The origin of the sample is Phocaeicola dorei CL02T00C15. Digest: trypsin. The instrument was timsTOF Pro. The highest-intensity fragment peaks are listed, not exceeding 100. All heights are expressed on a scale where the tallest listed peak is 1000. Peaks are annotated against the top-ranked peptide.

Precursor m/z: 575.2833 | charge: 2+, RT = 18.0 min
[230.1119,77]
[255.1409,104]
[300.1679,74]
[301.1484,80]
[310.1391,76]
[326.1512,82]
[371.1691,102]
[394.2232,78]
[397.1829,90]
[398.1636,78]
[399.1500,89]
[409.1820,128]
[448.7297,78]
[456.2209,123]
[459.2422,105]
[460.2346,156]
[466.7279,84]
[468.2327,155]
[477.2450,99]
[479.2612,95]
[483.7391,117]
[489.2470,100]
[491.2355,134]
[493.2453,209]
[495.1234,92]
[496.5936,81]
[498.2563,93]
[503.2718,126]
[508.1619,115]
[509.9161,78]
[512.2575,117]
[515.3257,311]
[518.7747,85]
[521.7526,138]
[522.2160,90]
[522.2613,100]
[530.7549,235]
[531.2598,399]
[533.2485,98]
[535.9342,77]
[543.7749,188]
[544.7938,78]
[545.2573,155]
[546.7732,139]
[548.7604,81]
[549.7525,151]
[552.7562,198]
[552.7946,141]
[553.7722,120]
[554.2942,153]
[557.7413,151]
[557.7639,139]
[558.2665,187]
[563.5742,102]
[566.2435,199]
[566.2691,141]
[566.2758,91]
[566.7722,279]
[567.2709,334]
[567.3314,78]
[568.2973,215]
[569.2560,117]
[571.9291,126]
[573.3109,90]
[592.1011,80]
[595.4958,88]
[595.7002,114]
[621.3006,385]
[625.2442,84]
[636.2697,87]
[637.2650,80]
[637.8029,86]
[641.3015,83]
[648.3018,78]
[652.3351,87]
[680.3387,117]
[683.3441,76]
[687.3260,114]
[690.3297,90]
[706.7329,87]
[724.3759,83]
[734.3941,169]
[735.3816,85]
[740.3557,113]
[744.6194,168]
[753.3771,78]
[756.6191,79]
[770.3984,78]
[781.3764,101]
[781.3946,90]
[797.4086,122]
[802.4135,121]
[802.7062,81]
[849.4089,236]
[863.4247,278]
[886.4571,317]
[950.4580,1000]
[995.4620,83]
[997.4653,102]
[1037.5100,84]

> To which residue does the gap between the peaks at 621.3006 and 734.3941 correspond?
Here the gap is 113.0935, a match for leucine or isoleucine (L/I) with its residue mass of 113.0841.

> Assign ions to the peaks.
493.2453 y(4) | 621.3006 y(5) | 734.3941 y(6) | 849.4089 y(7) | 950.4580 y(8) | 301.1484 b(3) | 886.4571 y(8)-CH4SO | 466.7279 y(8)-H2O 2+ | 530.7549 y(9)-H2O 2+ | 531.2598 y(9)-NH3 2+ | 398.1636 b(4)-H2O | 399.1500 b(4)-NH3 | 566.2758 precursor-H2O 2+ | 566.7722 precursor-NH3 2+ | 567.2709 precursor-NH3 2+ iso1

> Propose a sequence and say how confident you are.
  AQTDIQAM(ox)QK | high, 99%